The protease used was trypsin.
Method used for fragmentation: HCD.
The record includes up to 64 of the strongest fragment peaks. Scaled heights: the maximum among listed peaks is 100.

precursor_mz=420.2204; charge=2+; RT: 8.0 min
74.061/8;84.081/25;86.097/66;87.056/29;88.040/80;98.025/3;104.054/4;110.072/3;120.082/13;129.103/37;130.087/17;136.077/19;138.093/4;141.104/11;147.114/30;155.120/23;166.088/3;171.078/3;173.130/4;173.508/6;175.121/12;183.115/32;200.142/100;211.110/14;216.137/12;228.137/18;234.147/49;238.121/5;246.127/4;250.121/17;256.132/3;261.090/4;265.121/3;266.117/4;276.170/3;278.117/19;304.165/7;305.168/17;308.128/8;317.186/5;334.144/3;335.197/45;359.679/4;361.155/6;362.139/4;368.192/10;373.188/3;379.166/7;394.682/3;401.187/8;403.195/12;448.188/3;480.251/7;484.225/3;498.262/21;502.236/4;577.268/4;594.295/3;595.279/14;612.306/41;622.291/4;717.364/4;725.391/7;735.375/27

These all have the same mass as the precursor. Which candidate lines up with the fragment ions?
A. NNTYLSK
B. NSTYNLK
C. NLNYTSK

Selected: C, NLNYTSK.

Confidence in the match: high, 99%
Explained peaks: a2 200.142, immonium L/I 86.097, y2 234.147, y3 335.197, y5 612.306, y1-H2O 129.103, y1 147.114, a1 87.056, immonium K-NH3 84.081, y4 498.262, immonium Y 136.077, internal NY 278.117, b2 228.137, internal NY-CO 250.121, y1-NH3 130.087, y5-NH3 595.279, b2-NH3 211.110, y2-H2O 216.137, immonium T 74.061, y6 725.391, internal NYT 379.166, y4-H2O 480.251, internal NYT-H2O 361.155, y3-H2O 317.186, y5-H2O 594.295, internal YT 265.121